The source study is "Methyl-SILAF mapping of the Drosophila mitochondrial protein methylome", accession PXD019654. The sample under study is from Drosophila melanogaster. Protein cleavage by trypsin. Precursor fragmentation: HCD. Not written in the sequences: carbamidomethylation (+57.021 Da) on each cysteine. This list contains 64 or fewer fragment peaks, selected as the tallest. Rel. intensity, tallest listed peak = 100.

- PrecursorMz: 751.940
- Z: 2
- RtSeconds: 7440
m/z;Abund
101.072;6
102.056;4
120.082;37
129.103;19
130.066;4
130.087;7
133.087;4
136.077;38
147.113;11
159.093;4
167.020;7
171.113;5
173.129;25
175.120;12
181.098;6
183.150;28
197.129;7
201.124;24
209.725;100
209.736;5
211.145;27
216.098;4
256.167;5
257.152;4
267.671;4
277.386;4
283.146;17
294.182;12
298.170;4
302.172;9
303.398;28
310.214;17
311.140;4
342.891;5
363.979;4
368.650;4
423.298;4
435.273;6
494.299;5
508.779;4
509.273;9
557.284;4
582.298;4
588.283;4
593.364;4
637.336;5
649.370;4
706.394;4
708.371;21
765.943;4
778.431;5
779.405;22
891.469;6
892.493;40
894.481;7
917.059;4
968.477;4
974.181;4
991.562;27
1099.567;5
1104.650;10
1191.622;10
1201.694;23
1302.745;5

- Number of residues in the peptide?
  14 residues.

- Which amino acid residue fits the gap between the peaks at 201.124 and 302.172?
  Subtraction gives 101.048, which matches the residue mass of threonine (T) (101.048).

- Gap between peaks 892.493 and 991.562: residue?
  Spacing 99.069 -> valine (V), residue mass 99.068.

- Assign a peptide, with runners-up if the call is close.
  SLTPLVLAAQSQFK [secure]

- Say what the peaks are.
  892.493 [y8], 120.082 [immonium F], 991.562 [y9], 173.129 [a2], 201.124 [b2], 1201.694 [y11], 779.405 [y7], 708.371 [y6], 129.103 [y1-H2O], 310.214 [PLV internal], 294.182 [y2], 147.113 [y1], 1104.650 [y10], 302.172 [b3], 509.273 [y4], 130.087 [y1-NH3], 101.072 [immonium Q], 637.336 [y5], 494.299 [b5-H2O], 256.167 [LAA internal], 1302.745 [y12], 423.298 [PLVL internal], 593.364 [b6-H2O]

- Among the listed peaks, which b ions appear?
  b2 and b3.